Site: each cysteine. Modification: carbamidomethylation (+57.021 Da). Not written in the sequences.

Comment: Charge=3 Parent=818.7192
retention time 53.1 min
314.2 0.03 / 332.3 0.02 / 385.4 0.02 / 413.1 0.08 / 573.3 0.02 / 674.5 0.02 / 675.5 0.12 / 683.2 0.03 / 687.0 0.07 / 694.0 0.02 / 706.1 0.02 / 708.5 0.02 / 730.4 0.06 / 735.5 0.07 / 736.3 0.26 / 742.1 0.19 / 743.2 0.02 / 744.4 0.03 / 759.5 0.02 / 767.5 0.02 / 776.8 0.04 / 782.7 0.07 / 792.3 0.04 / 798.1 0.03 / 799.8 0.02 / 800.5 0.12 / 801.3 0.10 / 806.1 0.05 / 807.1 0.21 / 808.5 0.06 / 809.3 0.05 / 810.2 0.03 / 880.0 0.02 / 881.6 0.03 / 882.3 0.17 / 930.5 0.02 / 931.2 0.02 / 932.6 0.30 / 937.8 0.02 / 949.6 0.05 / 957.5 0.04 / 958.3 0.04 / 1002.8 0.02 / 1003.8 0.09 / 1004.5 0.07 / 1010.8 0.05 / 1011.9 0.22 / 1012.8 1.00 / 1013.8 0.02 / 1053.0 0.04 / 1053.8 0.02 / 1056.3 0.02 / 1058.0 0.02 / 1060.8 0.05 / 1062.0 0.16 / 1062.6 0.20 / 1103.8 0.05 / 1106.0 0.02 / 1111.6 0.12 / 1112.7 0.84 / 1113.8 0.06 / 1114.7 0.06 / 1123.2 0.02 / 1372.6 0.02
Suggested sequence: TETVCTFQDGALVQHQQWDGK(+6.02)
Chance of being right: 0.99
Other candidates: -
Elemental formula: C99[13C]6H158N30O36S | Calculated monoisotopic mass: 2453.1377 Da | Matched intensity: 61% | Bond coverage: 8 of 20 | Organism: Mus musculus | Neutral mass: 2453.136 Da | Order not shown by the fragments: T1-E2, G10-K21
Fragment ions: 314.2 b3-18, 413.1 b4-18, 675.5 y17^3, 687.0 y12^2, 735.5 y13-18^2, 736.3 y19-18^3 or y13-17^2, 742.1 y19^3, 744.4 y13^2, 808.5 y14^2, 882.3 y15^2, 932.6 y16^2, 1003.8 y17-18^2 or y17-17^2, 1012.8 y17^2, 1053.0 y18-18^2, 1062.0 y18^2, 1112.7 y19^2, 1372.6 y12

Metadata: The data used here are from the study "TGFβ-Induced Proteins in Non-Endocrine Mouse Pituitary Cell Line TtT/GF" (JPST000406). Species: Mus musculus. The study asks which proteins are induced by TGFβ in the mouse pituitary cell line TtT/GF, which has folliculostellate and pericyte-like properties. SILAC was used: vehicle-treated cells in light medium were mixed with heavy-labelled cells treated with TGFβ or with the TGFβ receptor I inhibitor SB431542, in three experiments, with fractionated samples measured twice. Recorded for this sample: strain: TtT/GF; material: cultured cells; silac mix: vehicle (light) and SB431542 TGFβ receptor I inhibitor (heavy); fraction: fraction 3. Proteins were subjected to digestion with trypsin. Measurements were performed with LTQ Orbitrap as the instrument. Expect fragment mass errors of up to 0.5 m/z.